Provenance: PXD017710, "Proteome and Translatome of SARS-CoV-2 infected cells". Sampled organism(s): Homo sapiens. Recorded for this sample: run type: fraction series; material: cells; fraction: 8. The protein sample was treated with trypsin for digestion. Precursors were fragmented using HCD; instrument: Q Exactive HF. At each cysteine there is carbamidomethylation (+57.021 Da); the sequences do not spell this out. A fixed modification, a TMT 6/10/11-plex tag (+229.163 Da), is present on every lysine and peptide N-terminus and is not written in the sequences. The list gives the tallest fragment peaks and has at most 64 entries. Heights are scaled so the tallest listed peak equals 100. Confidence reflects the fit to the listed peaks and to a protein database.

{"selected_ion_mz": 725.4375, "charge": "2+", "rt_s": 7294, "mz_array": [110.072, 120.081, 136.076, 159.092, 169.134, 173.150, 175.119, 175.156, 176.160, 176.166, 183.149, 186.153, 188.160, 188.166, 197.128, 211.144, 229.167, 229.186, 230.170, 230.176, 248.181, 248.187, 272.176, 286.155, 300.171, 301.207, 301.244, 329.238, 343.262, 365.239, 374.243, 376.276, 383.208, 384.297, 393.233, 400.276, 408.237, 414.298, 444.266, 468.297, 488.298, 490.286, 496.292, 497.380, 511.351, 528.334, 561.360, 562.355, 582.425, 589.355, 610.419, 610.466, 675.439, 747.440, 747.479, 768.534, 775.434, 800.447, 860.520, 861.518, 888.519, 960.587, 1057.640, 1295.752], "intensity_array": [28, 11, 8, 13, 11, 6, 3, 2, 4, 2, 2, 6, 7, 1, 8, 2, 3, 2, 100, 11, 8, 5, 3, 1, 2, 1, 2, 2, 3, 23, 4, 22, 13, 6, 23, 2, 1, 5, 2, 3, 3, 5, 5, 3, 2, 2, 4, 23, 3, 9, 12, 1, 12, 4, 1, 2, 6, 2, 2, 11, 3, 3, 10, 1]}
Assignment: YPVWLWK
Match confidence: 0.99
Intensity explained: 61%
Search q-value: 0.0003
From protein: Large ribosomal subunit protein bL28m (MRPL28, Q13084)
Order not fixed by the main ion series: none
Assignments:
| m/z | ion |
|---|---|
| 136.076 | Y immonium |
| 159.092 | W immonium |
| 230.170 | tag ion |
| 365.239 | a1 |
| 376.276 | y1 |
| 383.208 | PVW internal |
| 393.233 | b1 |
| 490.286 | b2 |
| 496.292 | PVWL internal |
| 561.360 | a3 |
| 562.355 | y2 |
| 589.355 | b3 |
| 675.439 | y3 |
| 747.440 | a4 |
| 775.434 | b4 |
| 860.520 | a5 |
| 861.518 | y4 |
| 888.519 | b5 |
| 960.587 | y5 |
| 1057.640 | y6 |